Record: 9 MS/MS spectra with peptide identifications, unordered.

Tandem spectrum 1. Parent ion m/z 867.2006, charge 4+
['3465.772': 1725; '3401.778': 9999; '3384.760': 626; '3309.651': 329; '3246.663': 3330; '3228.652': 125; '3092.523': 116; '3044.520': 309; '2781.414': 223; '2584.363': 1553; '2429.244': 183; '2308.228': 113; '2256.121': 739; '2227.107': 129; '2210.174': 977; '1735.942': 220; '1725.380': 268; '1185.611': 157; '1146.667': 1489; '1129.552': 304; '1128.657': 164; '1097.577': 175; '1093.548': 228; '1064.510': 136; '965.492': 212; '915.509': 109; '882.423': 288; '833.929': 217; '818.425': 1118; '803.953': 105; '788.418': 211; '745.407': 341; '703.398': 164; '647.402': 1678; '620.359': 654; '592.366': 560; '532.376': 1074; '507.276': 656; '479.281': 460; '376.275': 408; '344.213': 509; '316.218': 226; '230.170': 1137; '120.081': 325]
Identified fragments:
376.275	y1 +K[TMT6plex]
532.376	y2 +R
647.402	y3 +D
1146.667	y8
833.929	y12++
2210.174	y15 +GK[TMT6plex]E
2584.363	y18 +FQV
344.213	b1 +[TMT6plex]-N
507.276	b2 +Y
620.359	b3 +I
882.423	b5 +M[Oxidation]D
745.407	y4-NH3
915.509	y6-NH3
1128.657	y8-H2O
703.398	b4-CH4SO
818.425	b5-CH4SO
1093.548	b7-CH4SO
1735.942	b11-CH4SO
965.492	b12-NH3++
2256.121	b15-CH4SO
316.218	a1
479.281	a2
592.366	a3
3465.772	p
120.081	imm. F
230.170	cleaved tag
First choice: [TMT6plex]-NYIM[Oxidation]DFQVGK[TMT6plex]EFEEDLTGIDDRK[TMT6plex] [90%]
Modifications: a TMT 6/10/11-plex tag on the N-terminus, oxidation on M4, a TMT 6/10/11-plex tag on K10 and a TMT 6/10/11-plex tag on K23 | Chemical formula: C145[13C]12H244N33[15N]3O49S | Calculated mass: 3464.7742 Da | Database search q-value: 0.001

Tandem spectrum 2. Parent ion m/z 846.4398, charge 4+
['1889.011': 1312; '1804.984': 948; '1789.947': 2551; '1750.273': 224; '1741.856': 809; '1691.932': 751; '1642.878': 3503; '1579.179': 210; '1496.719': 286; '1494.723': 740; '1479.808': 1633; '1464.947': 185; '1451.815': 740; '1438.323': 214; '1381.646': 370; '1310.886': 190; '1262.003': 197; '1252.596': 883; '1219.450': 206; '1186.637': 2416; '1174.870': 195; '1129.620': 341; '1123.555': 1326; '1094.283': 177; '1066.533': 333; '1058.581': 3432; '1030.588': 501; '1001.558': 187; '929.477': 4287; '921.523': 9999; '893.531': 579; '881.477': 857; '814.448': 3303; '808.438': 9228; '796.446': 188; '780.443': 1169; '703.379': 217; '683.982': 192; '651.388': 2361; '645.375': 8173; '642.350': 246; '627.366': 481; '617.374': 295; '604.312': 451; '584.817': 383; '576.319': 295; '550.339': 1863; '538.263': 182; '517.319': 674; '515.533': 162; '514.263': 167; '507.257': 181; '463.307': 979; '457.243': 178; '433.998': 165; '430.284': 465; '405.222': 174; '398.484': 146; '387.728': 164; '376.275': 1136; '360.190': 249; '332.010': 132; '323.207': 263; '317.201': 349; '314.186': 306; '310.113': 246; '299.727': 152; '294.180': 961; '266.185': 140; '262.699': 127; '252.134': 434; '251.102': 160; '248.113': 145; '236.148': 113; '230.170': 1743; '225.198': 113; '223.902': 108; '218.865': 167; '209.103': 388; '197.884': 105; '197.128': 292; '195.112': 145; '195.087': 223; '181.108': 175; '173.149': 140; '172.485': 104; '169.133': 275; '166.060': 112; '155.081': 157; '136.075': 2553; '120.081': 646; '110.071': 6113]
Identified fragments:
376.275	y1 +K[TMT6plex]
463.307	y2 +S
550.339	y3 +S
651.388	y4 +T
814.448	y5 +Y
929.477	y6 +D
1066.533	y7 +H
1123.555	y8 +G
1252.596	y9 +E
1381.646	y10 +E
1494.723	y11 +L
317.201	b1 +[TMT6plex]-S
430.284	b2 +I
517.319	b3 +S
645.375	b4 +Q
808.438	b5 +Y
921.523	b6 +L
1058.581	b7 +H
1129.620	b8 +A
1186.637	b9 +G
642.350	b10++ +P
1479.808	b12 +PV
1642.878	b13 +Y
1789.947	b14 +F
1889.011	b15 +V
1001.558	b16++ +L
796.446	y5-H2O
627.366	b4-H2O
584.817	b9-H2O++
780.443	a5
893.531	a6
1030.588	a7
1451.815	a12
155.081	int(GP)
169.133	int(PV-CO)
181.108	int(HA-CO)
195.087	int(GH)
195.112	int(PP)
197.128	int(PV)
209.103	int(HA)
252.134	int(GPP)
294.180	int(PPV)
310.113	int(GHD)
360.190	int(PVY)
457.243	int(PPVY)
507.257	int(PVYF)
604.312	int(PPVYF)
703.379	int(PPVYFV)
110.071	imm. H
120.081	imm. F
136.075	imm. Y
230.170	cleaved tag
First choice: [TMT6plex]-SISQYLHAGPPVYFVLEEGHDYTSSK[TMT6plex] [99%]
Modifications: a TMT 6/10/11-plex tag on the N-terminus and a TMT 6/10/11-plex tag on K26 | Chemical formula: C150[13C]8H234N34[15N]2O46 | Calculated mass: 3381.7287 Da | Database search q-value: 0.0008

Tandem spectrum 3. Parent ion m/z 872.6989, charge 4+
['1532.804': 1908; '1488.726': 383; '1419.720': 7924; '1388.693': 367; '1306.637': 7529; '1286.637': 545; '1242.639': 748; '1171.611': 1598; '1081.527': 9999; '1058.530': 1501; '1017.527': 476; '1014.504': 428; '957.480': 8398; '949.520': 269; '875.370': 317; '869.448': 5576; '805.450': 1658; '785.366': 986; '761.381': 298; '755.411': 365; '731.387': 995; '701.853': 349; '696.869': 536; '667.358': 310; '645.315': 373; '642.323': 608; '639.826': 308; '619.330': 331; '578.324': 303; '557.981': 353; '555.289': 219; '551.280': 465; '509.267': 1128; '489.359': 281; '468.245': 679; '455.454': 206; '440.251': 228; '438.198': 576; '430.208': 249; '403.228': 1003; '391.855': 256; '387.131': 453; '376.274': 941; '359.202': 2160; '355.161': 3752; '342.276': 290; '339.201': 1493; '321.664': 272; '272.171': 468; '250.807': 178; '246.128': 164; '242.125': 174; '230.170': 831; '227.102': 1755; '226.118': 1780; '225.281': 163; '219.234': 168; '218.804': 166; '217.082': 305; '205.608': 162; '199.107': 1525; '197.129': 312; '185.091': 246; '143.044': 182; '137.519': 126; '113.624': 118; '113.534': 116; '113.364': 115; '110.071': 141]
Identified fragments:
272.171	y2 +PR
359.202	y3 +S
731.387	y6 +C[Carbamidomethyl]LV
957.480	y8 +PE
1058.530	y9 +T
1171.611	y10 +I
1286.637	y11 +D
1488.726	y13 +TT
642.323	b3 +[TMT6plex]-M[Oxidation]QH
321.664	b3++
755.411	b4 +L
869.448	b5 +N
1081.527	b7 +PD
1306.637	b9 +PQ
1419.720	b10 +L
1532.804	b11 +I
578.324	b3-CH4SO
805.450	b5-CH4SO
1017.527	b7-CH4SO
1242.639	b9-CH4SO
645.315	b9-NH3++
701.853	b10-NH3++
185.091	int(SP)
199.107	int(TP)
217.082	int(TD)
226.118	int(PQ)
227.102	int(PE)
339.201	int(PQL)
355.161	int(PEQ)
387.131	int(PEC[Carbamidomethyl])
438.198	int(PDPQ)
468.245	int(IPEQ)
551.280	int(PDPQL)
110.071	imm. H
230.170	cleaved tag
First choice: [TMT6plex]-M[Oxidation]QHLNPDPQLIPEQITTDITPEC[Carbamidomethyl]LVSPR [99%]
Modifications: a TMT 6/10/11-plex tag on the N-terminus, oxidation on M1 and carbamidomethylation on C23 | Chemical formula: C148[13C]4H248N39[15N]O49S2 | Calculated mass: 3486.7690 Da | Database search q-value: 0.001

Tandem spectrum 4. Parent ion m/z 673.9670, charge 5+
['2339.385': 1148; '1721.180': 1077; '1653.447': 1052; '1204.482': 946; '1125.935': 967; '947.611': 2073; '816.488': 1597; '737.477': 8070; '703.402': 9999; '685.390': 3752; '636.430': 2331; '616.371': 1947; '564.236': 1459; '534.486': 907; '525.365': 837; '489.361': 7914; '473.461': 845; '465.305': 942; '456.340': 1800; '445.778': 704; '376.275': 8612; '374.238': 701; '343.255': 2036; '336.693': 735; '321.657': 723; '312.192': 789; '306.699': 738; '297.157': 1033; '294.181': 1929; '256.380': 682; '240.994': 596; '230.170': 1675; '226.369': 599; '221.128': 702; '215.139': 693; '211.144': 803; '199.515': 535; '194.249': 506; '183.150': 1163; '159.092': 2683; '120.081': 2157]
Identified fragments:
376.275	y1 +K[TMT6plex]
489.361	y2 +I
636.430	y3 +F
737.477	y4 +T
947.611	y6 +PL
343.255	b1 +[TMT6plex]-L
456.340	b2 +L
616.371	b3 +C[Carbamidomethyl]
703.402	b4 +S
816.488	b5 +I
465.305	y6-H2O++
685.390	b4-H2O
183.150	int(PL-CO)
211.144	int(PL)
215.139	int(IT)
294.181	int(TPL-H2O)
297.157	int(PAQ)
312.192	int(TPL)
120.081	imm. F
159.092	imm. W
230.170	cleaved tag
First choice: [TMT6plex]-LLC[Carbamidomethyl]SITGGTSPAQWEDITGTTPLTFIK[TMT6plex] [90%]
Modifications: a TMT 6/10/11-plex tag on the N-terminus, carbamidomethylation on C3 and a TMT 6/10/11-plex tag on K27 | Chemical formula: C146[13C]8H247N33[15N]2O46S | Calculated mass: 3364.7994 Da | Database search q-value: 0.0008

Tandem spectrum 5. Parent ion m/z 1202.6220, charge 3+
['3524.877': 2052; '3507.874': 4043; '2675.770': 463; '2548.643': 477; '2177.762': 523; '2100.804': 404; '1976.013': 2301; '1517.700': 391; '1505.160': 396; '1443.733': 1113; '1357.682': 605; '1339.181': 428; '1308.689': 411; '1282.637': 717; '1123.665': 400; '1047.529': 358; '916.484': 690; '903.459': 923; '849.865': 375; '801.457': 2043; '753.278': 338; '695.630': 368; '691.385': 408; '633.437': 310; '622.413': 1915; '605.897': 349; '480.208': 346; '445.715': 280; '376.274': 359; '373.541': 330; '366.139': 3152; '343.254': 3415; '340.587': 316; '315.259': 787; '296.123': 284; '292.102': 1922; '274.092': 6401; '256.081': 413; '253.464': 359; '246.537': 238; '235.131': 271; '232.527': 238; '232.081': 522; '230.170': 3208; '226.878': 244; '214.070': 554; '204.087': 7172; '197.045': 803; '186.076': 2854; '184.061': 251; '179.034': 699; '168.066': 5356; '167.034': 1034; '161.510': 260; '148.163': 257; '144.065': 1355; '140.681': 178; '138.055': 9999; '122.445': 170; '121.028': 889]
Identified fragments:
801.457	y7
916.484	y8 +D
1357.682	y13
1517.700	y14 +C[Carbamidomethyl]
1976.013	y16 +TK[TMT6plex]
1443.733	y24++
343.254	b1 +[TMT6plex]-L
622.413	b4-H3PO4
315.259	a1
230.170	cleaved tag
First choice: [TMT6plex]-LPLS[Phospho]PIITLEEDTK[TMT6plex]C[Carbamidomethyl]PATGDDLQSLGQR [90%]
Modifications: a TMT 6/10/11-plex tag on the N-terminus, phosphorylation on S4, a TMT 6/10/11-plex tag on K14 and carbamidomethylation on C15 | Chemical formula: C147[13C]8H260N37[15N]2O54PS | Calculated mass: 3604.8465 Da | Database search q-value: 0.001

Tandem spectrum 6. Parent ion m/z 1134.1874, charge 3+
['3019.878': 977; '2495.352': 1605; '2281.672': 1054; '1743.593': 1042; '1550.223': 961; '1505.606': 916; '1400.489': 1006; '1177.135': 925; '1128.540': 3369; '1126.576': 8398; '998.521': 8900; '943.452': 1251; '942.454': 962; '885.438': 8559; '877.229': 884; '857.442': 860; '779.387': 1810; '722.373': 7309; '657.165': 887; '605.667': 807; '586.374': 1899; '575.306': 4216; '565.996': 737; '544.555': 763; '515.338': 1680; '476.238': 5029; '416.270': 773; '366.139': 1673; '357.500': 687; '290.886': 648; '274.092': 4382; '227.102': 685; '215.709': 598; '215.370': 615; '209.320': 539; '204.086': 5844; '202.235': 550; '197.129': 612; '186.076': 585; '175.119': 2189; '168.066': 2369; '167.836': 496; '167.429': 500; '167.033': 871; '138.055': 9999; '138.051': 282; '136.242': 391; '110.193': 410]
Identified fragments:
175.119	y1 +R
779.387	y7
942.454	y8 +Y
1128.540	y9 +W
476.238	b2 +[TMT6plex]-MD
575.306	b3 +V
722.373	b4 +F
885.438	b5 +Y
998.521	b6 +L
1126.576	b7 +Q
857.442	a5
197.129	int(PV)
227.102	int(PE)
First choice: [TMT6plex]-MDVFYLQPEC[Carbamidomethyl]SSSTDSPVWYTSTSLDR [90%]
Modifications: a TMT 6/10/11-plex tag on the N-terminus and carbamidomethylation on C10 | Chemical formula: C146[13C]4H223N34[15N]O51S2 | Calculated mass: 3399.5478 Da | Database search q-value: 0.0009

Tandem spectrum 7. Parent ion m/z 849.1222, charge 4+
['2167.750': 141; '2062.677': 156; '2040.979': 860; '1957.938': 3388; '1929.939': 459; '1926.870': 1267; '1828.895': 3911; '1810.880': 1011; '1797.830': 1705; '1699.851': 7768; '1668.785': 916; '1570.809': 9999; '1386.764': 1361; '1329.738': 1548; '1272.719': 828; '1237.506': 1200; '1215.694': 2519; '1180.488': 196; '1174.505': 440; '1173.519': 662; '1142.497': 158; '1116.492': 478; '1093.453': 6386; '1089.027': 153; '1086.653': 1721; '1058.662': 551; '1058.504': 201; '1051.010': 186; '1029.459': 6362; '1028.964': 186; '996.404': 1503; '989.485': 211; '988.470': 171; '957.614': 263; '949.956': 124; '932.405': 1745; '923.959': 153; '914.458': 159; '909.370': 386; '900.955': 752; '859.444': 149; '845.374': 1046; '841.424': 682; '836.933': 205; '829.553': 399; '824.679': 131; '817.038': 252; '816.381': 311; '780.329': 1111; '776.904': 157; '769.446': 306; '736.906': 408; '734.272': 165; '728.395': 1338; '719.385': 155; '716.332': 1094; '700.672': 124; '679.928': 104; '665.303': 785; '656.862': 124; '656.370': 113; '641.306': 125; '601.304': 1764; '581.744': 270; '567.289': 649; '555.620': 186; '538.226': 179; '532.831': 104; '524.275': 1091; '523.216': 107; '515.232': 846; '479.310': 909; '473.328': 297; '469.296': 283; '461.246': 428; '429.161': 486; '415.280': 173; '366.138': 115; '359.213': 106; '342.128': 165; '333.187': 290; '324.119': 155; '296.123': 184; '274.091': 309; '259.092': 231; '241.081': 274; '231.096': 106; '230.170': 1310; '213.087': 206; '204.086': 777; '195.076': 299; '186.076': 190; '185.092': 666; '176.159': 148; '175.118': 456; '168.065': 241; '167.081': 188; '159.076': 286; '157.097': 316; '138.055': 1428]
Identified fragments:
175.118	y1 +R
333.187	y3 +SA
461.246	y4 +Q
665.303	y6 +GM[Oxidation]
780.329	y7 +D
909.370	y8 +E
996.404	y9 +S
1093.453	y10 +P
1180.488	y11 +S
1237.506	y12 +G
359.213	b1 +[TMT6plex]-E
829.553	b3 +K[TMT6plex]L
415.280	b3++
957.614	b4 +Q
479.310	b4++
1086.653	b5 +E
1215.694	b6 +E
1272.719	b7 +G
1329.738	b8 +G
1386.764	b9 +G
1668.785	b11 +S[Phospho]D
1797.830	b12 +E
1926.870	b13 +E
601.304	y6-CH4SO
716.332	y7-CH4SO
845.374	y8-CH4SO
932.405	y9-CH4SO
1029.459	y10-CH4SO
538.226	y10-H2O++
1116.492	y11-CH4SO
581.744	y11-H2O++
1173.519	y12-CH4SO
656.370	b8-H2O++
656.862	b8-NH3++
728.395	b10-H3PO4++
1570.809	b11-H3PO4
1699.851	b12-H3PO4
1828.895	b13-H3PO4
1957.938	b14-H3PO4
1058.504	b16-H3PO4++
1142.497	b17-NH3++
1058.662	a5
157.097	int(SP-CO)
159.076	int(TG)
167.081	int(SP-H2O)
185.092	int(SP)
213.087	int(ET-H2O)
231.096	int(ET)
241.081	int(EE-H2O)
259.092	int(EE)
429.161	int(PSED)
230.170	cleaved tag
First choice: [TMT6plex]-EK[TMT6plex]LQEEGGGS[Phospho]DEEETGSPSEDGM[Oxidation]QSAR [95%]
Modifications: a TMT 6/10/11-plex tag on the N-terminus, a TMT 6/10/11-plex tag on K2, phosphorylation on S10 and oxidation on M23 | Chemical formula: C126[13C]8H216N35[15N]2O61PS | Calculated mass: 3392.4605 Da | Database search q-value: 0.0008

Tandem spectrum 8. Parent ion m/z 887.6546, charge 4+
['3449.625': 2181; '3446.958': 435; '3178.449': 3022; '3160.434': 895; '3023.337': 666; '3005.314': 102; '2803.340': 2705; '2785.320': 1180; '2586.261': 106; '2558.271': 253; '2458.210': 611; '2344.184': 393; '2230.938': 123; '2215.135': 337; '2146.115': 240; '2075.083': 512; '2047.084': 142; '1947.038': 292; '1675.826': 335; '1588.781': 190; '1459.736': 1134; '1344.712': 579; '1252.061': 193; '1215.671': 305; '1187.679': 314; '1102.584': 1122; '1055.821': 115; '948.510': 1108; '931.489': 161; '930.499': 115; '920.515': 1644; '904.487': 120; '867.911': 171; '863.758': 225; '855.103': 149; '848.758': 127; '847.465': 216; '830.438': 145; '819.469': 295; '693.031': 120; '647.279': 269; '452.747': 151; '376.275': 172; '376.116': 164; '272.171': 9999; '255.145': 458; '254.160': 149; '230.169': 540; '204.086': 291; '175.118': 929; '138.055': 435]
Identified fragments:
175.118	y1 +R
272.171	y2 +P
647.279	y5 +MED
847.465	b5
948.510	b6 +T
1102.584	b8 +PG
1215.671	b9 +L
1344.712	b10 +E
1459.736	b11 +D
1588.781	b12 +E
2075.083	b14 +K[TMT6plex]E
2146.115	b15 +A
254.160	y2-H2O
255.145	y2-NH3
830.438	b5-NH3
930.499	b6-H2O
931.489	b6-NH3
2215.135	b16-H3PO4
2344.184	b17-H3PO4
2458.210	b18-H3PO4
2803.340	b21-H3PO4
3178.449	b24-H3PO4
819.469	a5
920.515	a6
1187.679	a9
2047.084	a14
376.116	int(DME)
230.169	cleaved tag
First choice: [TMT6plex]-RLTSC[Carbamidomethyl]TPGLEDEK[TMT6plex]EAS[Phospho]ENETDMEDPR [90%] or [TMT6plex]-RLTSC[Carbamidomethyl]TPGLEDEK[TMT6plex]EASENET[Phospho]DMEDPR [5%]
The doubt is over which residue is modified.
Modifications: a TMT 6/10/11-plex tag on the N-terminus, carbamidomethylation on C5, a TMT 6/10/11-plex tag on K13 and phosphorylation on S16 | Chemical formula: C135[13C]8H234N37[15N]2O59PS2 | Calculated mass: 3546.5897 Da | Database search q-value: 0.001

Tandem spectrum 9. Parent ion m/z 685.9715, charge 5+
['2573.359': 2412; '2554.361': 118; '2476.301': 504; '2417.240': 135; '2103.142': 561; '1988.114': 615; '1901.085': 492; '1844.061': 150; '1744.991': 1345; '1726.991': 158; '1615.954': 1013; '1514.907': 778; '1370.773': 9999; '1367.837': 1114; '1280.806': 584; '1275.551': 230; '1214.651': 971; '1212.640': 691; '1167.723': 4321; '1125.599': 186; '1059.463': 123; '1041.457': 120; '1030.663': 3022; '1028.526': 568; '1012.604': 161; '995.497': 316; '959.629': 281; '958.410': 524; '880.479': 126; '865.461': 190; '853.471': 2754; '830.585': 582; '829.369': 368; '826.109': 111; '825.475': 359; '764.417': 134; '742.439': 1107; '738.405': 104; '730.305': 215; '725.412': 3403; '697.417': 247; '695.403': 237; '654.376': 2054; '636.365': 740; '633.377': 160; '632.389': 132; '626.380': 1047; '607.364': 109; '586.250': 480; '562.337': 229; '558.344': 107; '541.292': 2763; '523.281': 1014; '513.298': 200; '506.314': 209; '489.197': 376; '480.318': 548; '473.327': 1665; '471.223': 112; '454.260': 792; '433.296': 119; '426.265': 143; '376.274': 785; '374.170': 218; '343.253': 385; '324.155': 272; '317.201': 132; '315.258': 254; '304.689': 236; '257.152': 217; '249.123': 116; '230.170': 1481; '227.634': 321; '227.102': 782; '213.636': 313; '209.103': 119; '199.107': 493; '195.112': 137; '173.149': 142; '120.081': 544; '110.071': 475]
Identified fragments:
376.274	y1 +K[TMT6plex]
473.327	y2 +P
830.585	y3 +K[TMT6plex]
959.629	y4 +E
480.318	y4++
1030.663	y5 +A
1167.723	y6 +H
1280.806	y7 +I
1367.837	y8 +S
1514.907	y9 +F
1615.954	y10 +T
1744.991	y11 +E
1844.061	y12 +V
1901.085	y13 +G
1988.114	y14 +S
2103.142	y15 +D
2476.301	y18 +PEF
826.109	y18+++
2573.359	y19 +P
317.201	b1 +[TMT6plex]-S
454.260	b2 +H
227.634	b2++
541.292	b3 +S
654.376	b4 +L
725.412	b5 +A
853.471	b6 +Q
632.389	y7-NH3++
1726.991	y11-H2O
523.281	b3-H2O
636.365	b4-H2O
426.265	a2
513.298	a3
626.380	a4
697.417	a5
825.475	a6
195.112	int(PP)
199.107	int(PE-CO)
209.103	int(HA)
227.102	int(PE)
249.123	int(TF)
324.155	int(PPE)
374.170	int(PEF)
471.223	int(PPEF)
489.197	int(PEFD)
558.344	int(AEK[TMT6plex])
586.250	int(PPEFD)
695.403	int(HAEK[TMT6plex])
110.071	imm. H
120.081	imm. F
230.170	cleaved tag
First choice: [TMT6plex]-SHSLAQPPEFDSGVETFSIHAEK[TMT6plex]PK[TMT6plex] [99%]
Modifications: a TMT 6/10/11-plex tag on the N-terminus, a TMT 6/10/11-plex tag on K23 and a TMT 6/10/11-plex tag on K25 | Chemical formula: C146[13C]12H244N35[15N]3O46 | Calculated mass: 3424.8236 Da | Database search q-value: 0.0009

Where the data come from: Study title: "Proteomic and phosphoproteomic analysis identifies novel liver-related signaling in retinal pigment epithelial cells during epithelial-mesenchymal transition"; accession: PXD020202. Biological source: Homo sapiens. The digestion used trypsin. Instrument used: Q Exactive. Note that fragments of known charge are reported as if singly charged.